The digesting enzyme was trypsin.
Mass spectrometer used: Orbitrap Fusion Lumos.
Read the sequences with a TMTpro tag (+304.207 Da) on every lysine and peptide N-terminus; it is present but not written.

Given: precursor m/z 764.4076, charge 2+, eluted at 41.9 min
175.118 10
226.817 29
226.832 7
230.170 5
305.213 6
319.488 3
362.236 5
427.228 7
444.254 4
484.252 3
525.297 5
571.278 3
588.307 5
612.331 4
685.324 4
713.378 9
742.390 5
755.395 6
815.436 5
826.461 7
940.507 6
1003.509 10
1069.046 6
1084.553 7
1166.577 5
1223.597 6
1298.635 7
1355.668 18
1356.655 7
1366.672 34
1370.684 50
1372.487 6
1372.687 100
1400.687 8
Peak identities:
y1 +R	175.118
y4 +PAT	444.254
y6 +SG	588.307
y8 +LN	815.436
y10 +ST	1003.509
y11 +Y	1166.577
b1 +G	362.236
b2 +Y	525.297
b3 +S	612.331
b4 +T	713.378
b5 +L	826.461
b6 +N	940.507
b8 +SG	1084.553
y4-NH3	427.228
y5-NH3	484.252
y6-NH3	571.278
y7-NH3	685.324
p-H2O(2+)	755.395
intact tag	305.213
Ranking: {"GYSTLNSGPATR": 0.99}
PTMs: only the fixed ones
Chemical formula: C59[13C]7H107N17[15N]2O22
Calculated monoisotopic mass: 1526.8014 Da
Share of listed intensity explained: 27%
Order not fixed by the main ion series: S7-G8, P9-T11